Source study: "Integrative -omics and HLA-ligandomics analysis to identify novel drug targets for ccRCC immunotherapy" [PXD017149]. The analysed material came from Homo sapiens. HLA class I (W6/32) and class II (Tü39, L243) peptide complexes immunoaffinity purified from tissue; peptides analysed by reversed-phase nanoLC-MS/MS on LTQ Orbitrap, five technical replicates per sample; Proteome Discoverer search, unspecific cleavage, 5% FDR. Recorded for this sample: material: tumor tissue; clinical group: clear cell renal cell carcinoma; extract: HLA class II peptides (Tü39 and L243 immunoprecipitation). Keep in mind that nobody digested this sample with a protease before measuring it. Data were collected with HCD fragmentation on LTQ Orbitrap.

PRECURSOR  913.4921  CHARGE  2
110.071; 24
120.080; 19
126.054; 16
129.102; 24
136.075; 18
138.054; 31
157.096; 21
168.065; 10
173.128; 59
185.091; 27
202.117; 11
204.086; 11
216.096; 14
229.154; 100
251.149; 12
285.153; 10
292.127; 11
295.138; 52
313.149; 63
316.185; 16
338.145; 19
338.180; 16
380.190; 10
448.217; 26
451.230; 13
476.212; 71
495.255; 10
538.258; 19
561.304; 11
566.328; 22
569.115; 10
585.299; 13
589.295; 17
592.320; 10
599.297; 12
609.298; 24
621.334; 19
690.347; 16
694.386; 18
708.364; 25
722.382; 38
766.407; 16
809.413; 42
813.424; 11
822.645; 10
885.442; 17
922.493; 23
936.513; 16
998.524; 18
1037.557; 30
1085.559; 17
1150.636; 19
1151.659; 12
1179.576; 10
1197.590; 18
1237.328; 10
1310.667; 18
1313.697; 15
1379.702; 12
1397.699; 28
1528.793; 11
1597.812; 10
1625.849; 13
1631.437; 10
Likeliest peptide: SLPSQYITGLAEHLSPL, probability 99%
Molecular formula: C83H132N20O26
Theoretical neutral mass: 1824.9622 Da
Matched intensity: 52%
Cleavages seen: 11 of 16
From protein: Lysosomal alpha-glucosidase (GAA, P10253)
Taxon: Homo sapiens
Precursor neutral mass: 1824.970 Da
Order not shown by the fragments: S1-L2, S4-Q5, G9-L10, A11-E12, P16-L17
Annotated peaks: 110.071 [imm H], 136.075 [imm Y], 173.128 [a2+], 229.154 [y2+], 295.138 [int PSQ-H2O], 313.149 [int PSQ], 316.185 [y3+], 338.145 [int AEH], 338.180 [int HLS], 380.190 [int EHL], 451.230 [int LAEH], 476.212 [int PSQY], 495.255 [b5-H2O+], 566.328 [y5+], 589.295 [int PSQYI], 690.347 [b13-H2O++], 766.407 [y7+], 813.424 [y15++], 936.513 [y9+], 1037.557 [y10+], 1150.636 [y11+], 1313.697 [y12+], 1379.702 [b13-H2O+], 1397.699 [b13+], 1528.793 [y14+], 1597.812 [b15+], 1625.849 [y15+]